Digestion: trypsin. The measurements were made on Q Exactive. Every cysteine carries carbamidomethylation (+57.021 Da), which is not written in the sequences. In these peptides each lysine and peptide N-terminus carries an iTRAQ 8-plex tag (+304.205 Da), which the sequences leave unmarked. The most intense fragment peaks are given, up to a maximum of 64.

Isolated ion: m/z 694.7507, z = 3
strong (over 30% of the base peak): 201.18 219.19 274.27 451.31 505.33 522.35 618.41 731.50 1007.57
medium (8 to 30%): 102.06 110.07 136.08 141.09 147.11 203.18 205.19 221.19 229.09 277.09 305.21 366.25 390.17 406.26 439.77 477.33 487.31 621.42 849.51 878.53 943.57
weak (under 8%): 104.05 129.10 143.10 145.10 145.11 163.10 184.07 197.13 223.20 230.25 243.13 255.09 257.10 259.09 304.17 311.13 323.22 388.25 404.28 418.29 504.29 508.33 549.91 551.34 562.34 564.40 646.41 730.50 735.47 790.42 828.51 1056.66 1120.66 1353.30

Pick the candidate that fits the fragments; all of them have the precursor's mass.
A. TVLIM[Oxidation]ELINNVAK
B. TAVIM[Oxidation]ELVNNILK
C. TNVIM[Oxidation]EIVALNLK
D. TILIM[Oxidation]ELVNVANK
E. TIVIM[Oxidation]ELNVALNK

(A)

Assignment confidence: confident
Fragment ions: 451.31 -> y1+ | 522.35 -> y2+ | 621.42 -> y3+ | 735.47 -> y4+ | 849.51 -> y5+ | 406.26 -> b1+ | 505.33 -> b2+ | 618.41 -> b3+ | 731.50 -> b4+ | 878.53 -> b5+ | 1007.57 -> b6+ | 1120.66 -> b7+ | 487.31 -> b2-H2O+ | 943.57 -> b6-CH4SO+ | 1056.66 -> b7-CH4SO+ | 477.33 -> a2+ | 229.09 -> internal NN | 243.13 -> internal EL | 277.09 -> internal M[Oxidation]E | 390.17 -> internal IM[Oxidation]E | 102.06 -> imm E | 104.05 -> imm M | 305.21 -> cleaved tag